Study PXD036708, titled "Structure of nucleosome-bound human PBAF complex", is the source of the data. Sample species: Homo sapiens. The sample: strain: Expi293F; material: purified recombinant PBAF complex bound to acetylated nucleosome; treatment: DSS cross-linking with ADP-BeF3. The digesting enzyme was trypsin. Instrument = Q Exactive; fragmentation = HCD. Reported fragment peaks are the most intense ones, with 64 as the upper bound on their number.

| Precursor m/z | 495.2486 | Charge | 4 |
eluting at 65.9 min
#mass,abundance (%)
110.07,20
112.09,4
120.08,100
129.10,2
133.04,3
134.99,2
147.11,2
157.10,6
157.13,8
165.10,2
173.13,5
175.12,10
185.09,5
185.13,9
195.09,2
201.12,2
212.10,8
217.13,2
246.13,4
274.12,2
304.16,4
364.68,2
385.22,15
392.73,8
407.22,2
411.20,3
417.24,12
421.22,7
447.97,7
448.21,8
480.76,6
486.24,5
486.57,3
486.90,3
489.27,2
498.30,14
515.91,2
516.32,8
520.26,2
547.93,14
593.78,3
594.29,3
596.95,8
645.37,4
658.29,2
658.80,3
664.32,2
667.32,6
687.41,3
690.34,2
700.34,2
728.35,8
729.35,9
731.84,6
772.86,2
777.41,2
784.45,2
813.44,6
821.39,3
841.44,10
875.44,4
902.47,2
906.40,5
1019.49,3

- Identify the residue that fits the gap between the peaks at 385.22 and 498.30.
  The gap equals 113.08 and corresponds to leucine or isoleucine (L/I), which has a residue mass of 113.08.

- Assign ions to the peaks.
  Imm-H (110.07), Imm-R-NH3 (112.09), Imm-F (120.08), y1 (175.12), y2 (304.16), b3 (385.22), y3 (417.24), internal LDLF (489.27), b4 (498.30), y4 (516.32), b8++ (520.26), b9++ (593.78), y9-H2O++ (594.29), b5 (645.37), b10-NH3++ (658.80), b10++ (667.32), b11++ (731.84), b12-NH3++ (772.86), b7 (902.47)

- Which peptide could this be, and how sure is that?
  1) RLDLFQEHM[Oxidation]FEVLER (confidence 99%)